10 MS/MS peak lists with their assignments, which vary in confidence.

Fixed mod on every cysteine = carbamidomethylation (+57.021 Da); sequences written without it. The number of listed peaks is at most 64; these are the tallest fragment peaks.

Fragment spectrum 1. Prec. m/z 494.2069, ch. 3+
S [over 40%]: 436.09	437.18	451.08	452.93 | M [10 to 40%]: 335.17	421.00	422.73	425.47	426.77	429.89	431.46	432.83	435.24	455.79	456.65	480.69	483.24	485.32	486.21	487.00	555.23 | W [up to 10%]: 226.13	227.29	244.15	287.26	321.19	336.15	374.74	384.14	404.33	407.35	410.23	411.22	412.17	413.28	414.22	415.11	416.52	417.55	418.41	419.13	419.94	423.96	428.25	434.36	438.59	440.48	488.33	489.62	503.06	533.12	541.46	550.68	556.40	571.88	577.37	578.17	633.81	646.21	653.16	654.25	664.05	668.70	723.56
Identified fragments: 412.17: b4 | 483.24: b5 | 244.15: y2-H3PO4 | 451.08: y8-H3PO4++
Top hit: DPAQALNEQGDS(ph)R (firm)
Mods: phosphorylation on S12; Precursor error: -0.2 ppm; Precursor neutral mass: 1479.599 Da

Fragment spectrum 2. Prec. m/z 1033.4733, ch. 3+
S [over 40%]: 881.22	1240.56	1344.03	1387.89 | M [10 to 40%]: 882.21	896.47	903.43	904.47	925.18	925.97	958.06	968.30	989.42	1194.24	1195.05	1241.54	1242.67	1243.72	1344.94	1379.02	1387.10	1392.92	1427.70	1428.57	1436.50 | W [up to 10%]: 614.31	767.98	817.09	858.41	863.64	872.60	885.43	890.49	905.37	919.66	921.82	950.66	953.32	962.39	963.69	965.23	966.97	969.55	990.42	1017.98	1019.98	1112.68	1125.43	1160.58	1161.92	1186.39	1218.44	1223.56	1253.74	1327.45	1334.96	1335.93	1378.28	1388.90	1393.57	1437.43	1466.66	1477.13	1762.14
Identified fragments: 817.09: y13++ | 1344.03: y22++ | 1392.92: y23++ | 1436.50: y24++ | 958.06: y24+++ | 614.31: b6 | 1125.43: b10 | 1240.56: b11 | 1466.66: b13 | 903.43: y8-H3PO4 | 1160.58: y10-H3PO4 | 1387.89: y12-H3PO4 | 767.98: y13-H3PO4++ | 872.60: y14-H2O++ | 1194.24: y20-H3PO4++ | 1387.10: y24-H3PO4++ | 1223.56: b11-NH3 | 881.22: y14++ or y15-H3PO4++ | 896.47: y22+++ or y23-H3PO4+++ | 1427.70: b25-H3PO4++ or y24-NH3++ | 1241.54: b11 isotope | 1388.90: y12-H3PO4 isotope
Top hit: VKSPSDYSNFDPEFLNEKPQLSFS(ph)DK (tentative); or VKSPSDYSNFDPEFLNEKPQLS(ph)FSDK (tentative)
Precursor neutral mass: 3097.398 Da

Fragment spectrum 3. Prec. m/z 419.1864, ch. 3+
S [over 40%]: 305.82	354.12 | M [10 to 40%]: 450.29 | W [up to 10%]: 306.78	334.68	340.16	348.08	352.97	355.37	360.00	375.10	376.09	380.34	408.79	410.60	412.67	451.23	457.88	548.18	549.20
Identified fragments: none made
Top hit: unknown
Precursor neutral mass: 1254.537 Da

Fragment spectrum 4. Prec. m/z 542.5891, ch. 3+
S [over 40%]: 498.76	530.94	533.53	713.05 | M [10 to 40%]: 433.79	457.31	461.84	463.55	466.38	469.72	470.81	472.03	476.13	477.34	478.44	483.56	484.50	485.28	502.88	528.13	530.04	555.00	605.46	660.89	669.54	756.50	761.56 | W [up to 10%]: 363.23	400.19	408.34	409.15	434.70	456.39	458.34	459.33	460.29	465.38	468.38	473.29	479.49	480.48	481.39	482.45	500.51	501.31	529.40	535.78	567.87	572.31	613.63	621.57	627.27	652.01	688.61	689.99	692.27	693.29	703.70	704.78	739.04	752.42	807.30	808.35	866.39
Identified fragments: 866.39: y8 | 433.79: y8++ | 555.00: y11++ | 605.46: y12++ | 669.54: y13++ | 713.05: y14++ | 756.50: y15++ | 689.99: b14++ | 477.34: y10-H3PO4++ | 400.19: b4-NH3 | 535.78: b12-H3PO4++
Top hit: NSSQTGGKPGSS(ph)PITK (fair); or NSSQTGGKPGS(ph)SPITK (speculative)
Precursor neutral mass: 1624.745 Da

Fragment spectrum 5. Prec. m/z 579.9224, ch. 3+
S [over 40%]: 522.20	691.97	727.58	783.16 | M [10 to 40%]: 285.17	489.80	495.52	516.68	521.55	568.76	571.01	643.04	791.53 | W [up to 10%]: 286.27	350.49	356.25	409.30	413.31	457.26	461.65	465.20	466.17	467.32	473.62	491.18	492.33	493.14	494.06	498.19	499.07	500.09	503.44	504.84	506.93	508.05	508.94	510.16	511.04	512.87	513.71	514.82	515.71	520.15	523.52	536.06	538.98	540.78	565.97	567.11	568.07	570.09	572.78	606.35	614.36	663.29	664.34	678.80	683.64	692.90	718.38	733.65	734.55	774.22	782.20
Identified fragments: 457.26: y4 | 691.97: y13++ | 727.58: y14++ | 791.53: y15++ | 285.17: b3 | 413.31: b5 | 643.04: y13-H3PO4++ | 678.80: y14-H3PO4++ | 495.52: y15-H3PO4+++
Top hit: GVQAGNS(ph)DTEGGQPGRK (fair); or GVQAGNSDT(ph)EGGQPGRK (speculative)
Precursor neutral mass: 1736.745 Da

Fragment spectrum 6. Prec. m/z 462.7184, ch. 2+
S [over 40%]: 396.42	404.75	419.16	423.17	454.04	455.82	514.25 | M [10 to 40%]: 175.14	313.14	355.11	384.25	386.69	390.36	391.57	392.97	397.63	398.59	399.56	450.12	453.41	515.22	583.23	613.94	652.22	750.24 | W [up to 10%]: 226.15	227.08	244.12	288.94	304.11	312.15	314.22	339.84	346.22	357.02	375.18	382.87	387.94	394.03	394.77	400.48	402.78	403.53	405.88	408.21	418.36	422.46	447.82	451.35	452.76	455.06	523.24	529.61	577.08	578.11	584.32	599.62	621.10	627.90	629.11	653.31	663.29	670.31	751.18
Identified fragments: 175.14: y1 | 304.11: y2 | 514.25: y4 | 419.16: y6++ | 244.12: b2 | 621.10: b5 | 750.24: b6 | 583.23: y5-H3PO4 | 663.29: y5-H2O | 226.15: b2-H2O | 227.08: b2-NH3 | 313.14: b3-H3PO4 | 392.97: b3-H2O | 523.24: b5-H3PO4 | 652.22: b6-H3PO4 | 454.04: precursor-H2O++ | 515.22: y4 isotope | 584.32: y5-H3PO4 isotope | 653.31: b6-H3PO4 isotope
Top hit: SRS(ph)PIER (tentative); or RSS(ph)PLER (speculative)
Precursor neutral mass: 923.422 Da

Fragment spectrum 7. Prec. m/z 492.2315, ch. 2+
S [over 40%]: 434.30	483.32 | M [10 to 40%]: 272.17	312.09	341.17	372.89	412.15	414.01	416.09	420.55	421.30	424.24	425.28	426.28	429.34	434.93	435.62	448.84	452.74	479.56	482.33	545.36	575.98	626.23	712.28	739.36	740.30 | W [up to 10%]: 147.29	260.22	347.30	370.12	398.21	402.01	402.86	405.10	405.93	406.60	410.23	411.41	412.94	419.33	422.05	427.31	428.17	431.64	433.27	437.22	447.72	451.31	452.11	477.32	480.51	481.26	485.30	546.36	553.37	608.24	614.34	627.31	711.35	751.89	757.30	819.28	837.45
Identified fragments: 147.29: y1 | 260.22: y2 | 347.30: y3 | 545.36: y5 | 712.28: y6 | 272.17: b2 | 837.45: b7 | 426.28: y4-H2O | 614.34: y6-H3PO4 | 341.17: b3-H3PO4 | 626.23: b6-H3PO4 | 739.36: b7-H3PO4 | 819.28: b7-H2O | 483.32: precursor-H2O++ | 427.31: y4-H2O isotope | 546.36: y5 isotope | 627.31: b6-H3PO4 isotope | 740.30: b7-H3PO4 isotope
Top hit: RDS(ph)TPSLK (fair); or RDST(ph)PSLK (speculative)
Precursor neutral mass: 982.448 Da

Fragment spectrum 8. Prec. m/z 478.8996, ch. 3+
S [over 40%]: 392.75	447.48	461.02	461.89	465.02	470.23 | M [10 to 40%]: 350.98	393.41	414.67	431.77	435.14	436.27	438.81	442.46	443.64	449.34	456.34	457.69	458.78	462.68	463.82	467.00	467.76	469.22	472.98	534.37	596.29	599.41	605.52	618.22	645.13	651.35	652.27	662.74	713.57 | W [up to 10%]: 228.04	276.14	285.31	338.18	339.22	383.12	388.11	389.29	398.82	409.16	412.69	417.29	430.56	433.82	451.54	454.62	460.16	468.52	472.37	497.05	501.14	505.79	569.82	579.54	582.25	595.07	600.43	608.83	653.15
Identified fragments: none made
Top hit: unassigned
Precursor neutral mass: 1433.677 Da

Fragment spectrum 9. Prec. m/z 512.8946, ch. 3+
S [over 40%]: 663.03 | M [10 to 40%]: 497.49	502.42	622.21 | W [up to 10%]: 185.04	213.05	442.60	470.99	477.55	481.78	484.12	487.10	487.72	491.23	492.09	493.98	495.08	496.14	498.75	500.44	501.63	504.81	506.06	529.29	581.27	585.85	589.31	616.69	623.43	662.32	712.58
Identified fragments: 496.14: y7++ | 712.58: y10++ | 502.42: y4-H3PO4 | 663.03: y10-H3PO4++
Top hit: LM(ox)RENYNIT(ph)MR (good); or LM(ox)RENY(ph)NITMR (speculative)
Mods: oxidation on M2 and phosphorylation on T9; Precursor error: -0.4 ppm; Precursor neutral mass: 1535.662 Da

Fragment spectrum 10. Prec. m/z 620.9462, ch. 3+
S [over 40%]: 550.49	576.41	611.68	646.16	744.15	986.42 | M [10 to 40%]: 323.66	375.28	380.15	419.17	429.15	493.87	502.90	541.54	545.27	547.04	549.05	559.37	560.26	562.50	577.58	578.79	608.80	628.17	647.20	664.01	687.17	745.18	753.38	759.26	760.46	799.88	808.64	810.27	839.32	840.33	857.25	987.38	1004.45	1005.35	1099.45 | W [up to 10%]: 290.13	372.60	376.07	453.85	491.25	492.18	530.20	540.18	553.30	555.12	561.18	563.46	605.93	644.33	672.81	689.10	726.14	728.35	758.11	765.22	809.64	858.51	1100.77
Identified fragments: 290.13: y2 | 419.17: y3 | 687.17: y5 | 744.15: y6 | 372.60: y6++ | 857.25: y7 | 689.10: y11++ | 753.38: y12++ | 810.27: y13++ | 559.37: b9++ | 646.16: y6-H3PO4 | 726.14: y6-H2O | 759.26: y7-H3PO4 | 380.15: y7-H3PO4++ | 453.85: y8-H3PO4++ | 986.42: b8-H2O | 578.79: b10-H2O++ | 672.81: b12-H3PO4++ | 429.15: y7++ or b7++ | 493.87: b8-H2O++ or y8-H2O++ | 502.90: y8++ or b8++ | 839.32: b7-H2O or y7-H2O | 1004.45: b8 or y8 | 647.20: y6-H3PO4 isotope | 745.18: y6 isotope | 987.38: b8-H2O isotope
Top hit: ELLKEEDFLGS(ph)TEDR (fair); or ELLKEEDFLGST(ph)EDR (speculative)
Precursor neutral mass: 1859.817 Da

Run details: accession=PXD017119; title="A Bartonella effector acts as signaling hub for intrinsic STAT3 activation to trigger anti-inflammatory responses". Sample organism: Mus musculus. MS/MS acquired on LTQ Orbitrap Elite. MS2 resolution: low (0.5 m/z tolerance).